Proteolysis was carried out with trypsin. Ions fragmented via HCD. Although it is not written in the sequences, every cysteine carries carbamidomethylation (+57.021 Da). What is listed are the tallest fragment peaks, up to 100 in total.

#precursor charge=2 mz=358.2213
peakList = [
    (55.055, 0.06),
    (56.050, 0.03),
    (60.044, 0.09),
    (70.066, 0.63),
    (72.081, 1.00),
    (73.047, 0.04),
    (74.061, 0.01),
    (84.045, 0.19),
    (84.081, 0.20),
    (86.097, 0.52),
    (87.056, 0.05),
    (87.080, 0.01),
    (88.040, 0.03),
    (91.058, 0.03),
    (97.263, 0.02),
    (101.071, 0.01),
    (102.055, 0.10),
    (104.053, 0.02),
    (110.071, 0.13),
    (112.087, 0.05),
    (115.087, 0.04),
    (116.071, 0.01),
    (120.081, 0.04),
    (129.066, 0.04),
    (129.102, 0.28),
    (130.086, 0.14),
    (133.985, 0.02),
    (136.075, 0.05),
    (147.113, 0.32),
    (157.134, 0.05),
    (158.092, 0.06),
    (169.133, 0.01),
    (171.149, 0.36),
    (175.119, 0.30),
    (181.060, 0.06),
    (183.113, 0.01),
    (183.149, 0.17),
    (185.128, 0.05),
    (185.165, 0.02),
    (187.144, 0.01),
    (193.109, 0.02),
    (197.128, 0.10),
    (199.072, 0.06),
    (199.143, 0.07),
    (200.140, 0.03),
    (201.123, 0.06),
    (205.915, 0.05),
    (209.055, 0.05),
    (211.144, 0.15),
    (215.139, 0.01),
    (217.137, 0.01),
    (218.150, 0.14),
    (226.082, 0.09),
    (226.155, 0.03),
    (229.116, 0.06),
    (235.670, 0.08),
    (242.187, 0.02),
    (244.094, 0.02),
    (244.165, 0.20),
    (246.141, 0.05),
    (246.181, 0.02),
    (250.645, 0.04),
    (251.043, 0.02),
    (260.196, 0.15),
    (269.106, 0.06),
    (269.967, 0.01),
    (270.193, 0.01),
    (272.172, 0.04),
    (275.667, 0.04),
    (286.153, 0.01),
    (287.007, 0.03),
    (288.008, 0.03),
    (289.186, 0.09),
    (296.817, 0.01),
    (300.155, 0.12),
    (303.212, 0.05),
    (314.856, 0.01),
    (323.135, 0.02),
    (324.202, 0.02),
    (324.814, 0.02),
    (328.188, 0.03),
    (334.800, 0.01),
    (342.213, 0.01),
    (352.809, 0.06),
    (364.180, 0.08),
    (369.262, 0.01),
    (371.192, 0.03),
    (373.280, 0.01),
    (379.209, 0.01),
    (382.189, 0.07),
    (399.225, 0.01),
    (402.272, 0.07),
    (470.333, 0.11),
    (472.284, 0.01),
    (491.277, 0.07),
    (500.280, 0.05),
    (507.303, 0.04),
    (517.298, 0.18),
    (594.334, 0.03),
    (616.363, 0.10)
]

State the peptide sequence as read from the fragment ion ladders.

The precursor at m/z 358.2213 with charge 2+ has a neutral mass of 714.428 Da.

Here is the y series, read from the C-terminus and starting from water plus a proton (19.018):
y1 147.113: +128.095 = K
y2 218.150: +71.037 = A
y3 289.186: +71.036 = A
y4 402.272: +113.086 = L/I
y5 517.298: +115.026 = D
y6 616.363: +99.065 = V
Whole peptide (MH+) minus the last y ion: 99.07 = V

The match is VVDLAAK (calculated mass 714.428 Da). These steps cannot tell L from I.

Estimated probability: 99%
Labelled peaks: 72.081: imm V; 84.081: imm K-NH3; 86.097: imm L/I; 88.040: imm D; 129.102: y1-H2O+; 130.086: y1-NH3+; 147.113: y1+; 171.149: a2+; 199.143: b2+; 200.140: y2-H2O+; 201.123: y2-NH3+; 218.150: y2+; 289.186: y3+; 300.155: internal-DLA; 328.188: internal-VDL; 371.192: internal-DLAA; 399.225: internal-VDLA; 402.272: y4+; 517.298: y5+; 616.363: y6+